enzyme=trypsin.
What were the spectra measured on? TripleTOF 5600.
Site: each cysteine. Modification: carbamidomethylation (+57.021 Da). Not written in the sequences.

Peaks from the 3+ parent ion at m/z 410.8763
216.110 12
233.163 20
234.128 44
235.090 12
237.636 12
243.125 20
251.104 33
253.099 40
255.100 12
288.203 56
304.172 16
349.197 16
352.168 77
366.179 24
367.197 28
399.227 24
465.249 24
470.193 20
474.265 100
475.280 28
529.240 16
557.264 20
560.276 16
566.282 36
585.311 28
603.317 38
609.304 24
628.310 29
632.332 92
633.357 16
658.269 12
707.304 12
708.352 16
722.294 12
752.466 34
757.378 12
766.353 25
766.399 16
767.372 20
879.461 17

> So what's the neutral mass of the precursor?
First m/z − 1.00728, then × 3: 1229.607 Da.

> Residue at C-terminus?
Arginine, i.e. R.

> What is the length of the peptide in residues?
The peptide has 10 residues.

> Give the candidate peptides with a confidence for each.
VDHIYEGEIR (secure)

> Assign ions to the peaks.
y4^2 (237.64); y2 (288.20); b3 (352.17); DHI internal (366.18); y3-H2O (399.23); b4 (465.25); y4 (474.27); DHIY internal (529.24); y9-H2O^2 (557.26); y9^2 (566.28); y5 (603.32); b5 (628.31); y7 (879.46)

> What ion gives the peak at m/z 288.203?
The peak at m/z 288.203 belongs to y2, i.e. the last 2 residues (IR), charge 1+.

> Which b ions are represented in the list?
b3, b4 and b5.

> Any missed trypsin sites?
The peptide contains none.